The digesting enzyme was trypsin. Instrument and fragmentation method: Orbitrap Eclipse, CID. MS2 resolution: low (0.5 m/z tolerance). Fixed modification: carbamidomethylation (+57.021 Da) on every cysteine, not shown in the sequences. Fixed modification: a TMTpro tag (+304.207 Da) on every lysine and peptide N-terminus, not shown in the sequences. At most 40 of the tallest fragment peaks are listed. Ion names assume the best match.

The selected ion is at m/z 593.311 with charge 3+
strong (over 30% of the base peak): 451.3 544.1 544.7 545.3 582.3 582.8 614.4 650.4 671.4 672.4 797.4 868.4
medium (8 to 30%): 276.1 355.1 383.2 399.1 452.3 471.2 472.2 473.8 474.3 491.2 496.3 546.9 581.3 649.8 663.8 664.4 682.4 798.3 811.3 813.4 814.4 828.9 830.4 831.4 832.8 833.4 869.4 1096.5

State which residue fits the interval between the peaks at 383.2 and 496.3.
The gap amounts to 113.1; the matching residue is leucine or isoleucine (L/I) at residue mass 113.1.

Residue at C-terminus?
R = arginine.

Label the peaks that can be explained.
ion	m/z
y3+ +HAR	383.2
y4+ +L	496.3
y5+ +W	682.4
y7+ +AD	868.4
b3+ +SEE	650.4
b7+	1096.5
y5-H2O+	664.4
y8++ or b6++	491.2
y6+ or b4+	797.4
y7+ isotope	869.4

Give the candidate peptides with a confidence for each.
SEEFLADWLHAR [high, 99%]

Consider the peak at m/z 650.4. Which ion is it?
m/z 650.4 represents b3+, namely the first 3 residues (SEE), charge 1+.

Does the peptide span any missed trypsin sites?
There are none.